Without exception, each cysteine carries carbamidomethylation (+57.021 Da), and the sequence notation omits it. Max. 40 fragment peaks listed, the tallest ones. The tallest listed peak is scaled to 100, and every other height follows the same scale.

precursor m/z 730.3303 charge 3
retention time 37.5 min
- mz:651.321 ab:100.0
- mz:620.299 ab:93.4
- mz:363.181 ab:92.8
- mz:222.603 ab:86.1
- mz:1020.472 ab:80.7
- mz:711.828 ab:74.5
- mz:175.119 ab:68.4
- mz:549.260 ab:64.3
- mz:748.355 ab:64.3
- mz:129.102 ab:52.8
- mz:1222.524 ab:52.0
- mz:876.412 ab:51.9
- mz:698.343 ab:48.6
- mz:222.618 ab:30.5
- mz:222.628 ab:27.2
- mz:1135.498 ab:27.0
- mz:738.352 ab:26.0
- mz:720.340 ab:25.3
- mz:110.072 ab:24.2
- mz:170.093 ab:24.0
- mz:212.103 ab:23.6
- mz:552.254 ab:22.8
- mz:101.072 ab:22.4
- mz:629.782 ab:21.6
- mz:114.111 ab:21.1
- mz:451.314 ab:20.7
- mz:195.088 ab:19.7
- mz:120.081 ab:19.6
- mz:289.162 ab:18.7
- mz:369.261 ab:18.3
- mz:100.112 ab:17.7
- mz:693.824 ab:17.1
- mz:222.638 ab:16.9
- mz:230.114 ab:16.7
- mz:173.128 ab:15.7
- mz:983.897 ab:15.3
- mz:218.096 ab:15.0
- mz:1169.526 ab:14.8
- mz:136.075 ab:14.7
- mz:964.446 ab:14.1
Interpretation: SVHNNVSTQSN[Deamidated]GSQQAWGMR
Reliability: firm
Not ruled out: none
Formula: C88H137N31O33S; Precursor error: -1.1 ppm; Cleavages seen: 12 of 19; Taxon: Homo sapiens; Precursor neutral mass: 2187.969 Da
Peak identities: 101.072 [imm Q]; 110.072 [imm H]; 175.119 [y_1]; 212.103 [internal TQ-18]; 230.114 [internal TQ]; 363.181 [y_3]; 549.260 [y_4]; 552.254 [b_5]; 620.299 [y_5]; 651.321 [b_6]; 720.340 [b_7-18]; 738.352 [b_7]; 748.355 [y_6]; 876.412 [y_7]; 1020.472 [y_9]; 1135.498 [y_10]; 1169.526 [b_11]; 1222.524 [y_11]

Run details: The biological source of the sample is Homo sapiens. Sample conditions: material: kidney tissue; method: LC-MS/MS, Q Exactive HF. Fragmentation was carried out by HCD.